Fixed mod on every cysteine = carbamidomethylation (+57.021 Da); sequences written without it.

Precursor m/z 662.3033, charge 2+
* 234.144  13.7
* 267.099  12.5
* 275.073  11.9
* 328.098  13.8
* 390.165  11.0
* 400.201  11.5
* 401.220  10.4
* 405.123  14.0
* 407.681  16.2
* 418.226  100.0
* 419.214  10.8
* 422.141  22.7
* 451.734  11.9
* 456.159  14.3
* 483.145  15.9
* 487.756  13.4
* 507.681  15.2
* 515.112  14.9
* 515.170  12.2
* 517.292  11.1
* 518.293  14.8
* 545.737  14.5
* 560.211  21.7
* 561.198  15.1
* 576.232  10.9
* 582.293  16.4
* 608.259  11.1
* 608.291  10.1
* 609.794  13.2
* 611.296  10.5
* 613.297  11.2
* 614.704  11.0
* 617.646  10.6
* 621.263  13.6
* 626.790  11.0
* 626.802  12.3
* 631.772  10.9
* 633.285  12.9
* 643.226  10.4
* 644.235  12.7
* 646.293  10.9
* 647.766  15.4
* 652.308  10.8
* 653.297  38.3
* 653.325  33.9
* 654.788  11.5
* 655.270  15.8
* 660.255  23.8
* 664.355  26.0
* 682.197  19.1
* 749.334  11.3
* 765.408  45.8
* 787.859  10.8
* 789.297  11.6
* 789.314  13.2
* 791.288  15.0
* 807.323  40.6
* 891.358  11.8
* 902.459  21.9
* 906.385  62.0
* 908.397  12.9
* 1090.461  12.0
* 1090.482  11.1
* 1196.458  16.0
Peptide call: CNFHTFVPSSK, very strong, 99%
Mods: only the fixed ones
Formula: C59H86N16O17S
Theoretical neutral mass: 1322.6078 Da
Share of listed intensity explained: 45%
Backbone bonds with an ion: 7 of 10
Observed mass: 1322.592 Da
Cleavage: one end was not made by the enzyme
Order taken from the database: N2-F3, P8-S9, S10-K11
Peak labels: 234.14: y2 +SK | 418.23: y4 +PS | 517.29: y5 +V | 664.36: y6 +F | 765.41: y7 +T | 902.46: y8 +H | 451.73: y8^2+ | 582.29: y10^2+ +NF | 422.14: b3 +CNF | 660.26: b5 +HT | 807.32: b6 +F | 906.39: b7 +V | 1090.48: b9 +PS | 545.74: b9^2+ | 405.12: b3-NH3 | 643.23: b5-NH3 | 789.31: b6-H2O | 653.30: precursor-H2O^2+

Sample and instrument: Conditions of this sample: organism: Macaca fascicularis; material: sperm. Digested with trypsin. Instrument of acquisition: timsTOF Pro.